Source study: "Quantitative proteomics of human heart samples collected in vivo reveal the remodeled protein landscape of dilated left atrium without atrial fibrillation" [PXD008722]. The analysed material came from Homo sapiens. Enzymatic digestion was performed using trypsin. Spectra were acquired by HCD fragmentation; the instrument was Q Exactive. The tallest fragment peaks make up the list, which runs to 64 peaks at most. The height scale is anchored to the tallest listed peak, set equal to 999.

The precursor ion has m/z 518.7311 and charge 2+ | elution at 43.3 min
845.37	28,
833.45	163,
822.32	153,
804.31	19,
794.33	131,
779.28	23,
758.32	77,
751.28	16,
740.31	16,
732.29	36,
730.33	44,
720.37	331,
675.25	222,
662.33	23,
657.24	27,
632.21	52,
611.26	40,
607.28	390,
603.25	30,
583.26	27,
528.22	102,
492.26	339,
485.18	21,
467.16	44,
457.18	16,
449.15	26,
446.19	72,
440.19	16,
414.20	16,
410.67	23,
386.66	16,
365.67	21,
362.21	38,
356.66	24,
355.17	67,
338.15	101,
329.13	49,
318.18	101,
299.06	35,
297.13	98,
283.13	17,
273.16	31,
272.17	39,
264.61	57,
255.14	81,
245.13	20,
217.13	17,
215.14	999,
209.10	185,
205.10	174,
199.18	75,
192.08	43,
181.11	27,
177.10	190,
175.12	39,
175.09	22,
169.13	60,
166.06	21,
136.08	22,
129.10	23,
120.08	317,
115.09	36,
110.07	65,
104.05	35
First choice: AHEW[Trp->Kynurenin]M[Oxidation]FPV (prob. 90%)
PTMs: oxidation to kynurenine on W4 and oxidation on M5
Elemental formula: C48H65N11O13S
Monoisotopic mass: 1035.4484 Da
Intensity explained: 49%
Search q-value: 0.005
Source protein: Branched-chain-amino-acid aminotransferase, mitochondrial (BCAT2, O15382)
Location: 385-392
Taxon: Homo sapiens
Residues the ladder does not order: A1-H2, P7-V8
Annotation:
104.05  immonium M
110.07  immonium H
120.08  immonium F
181.11  a2
209.10  b2
215.14  y2
217.13  FP-28 internal
245.13  FP internal
264.61  b4^2+
329.13  b5-18^2+
338.15  b3
362.21  y3
449.15  EW[Trp->Kynurenin]M[Oxidation]-18 internal
457.18  HEW[Trp->Kynurenin] internal
467.16  EW[Trp->Kynurenin]M[Oxidation] internal
528.22  b4
611.26  b5-64
657.24  b5-18
675.25  b5
758.32  b6-64
794.33  a6
804.31  b6-18
822.32  b6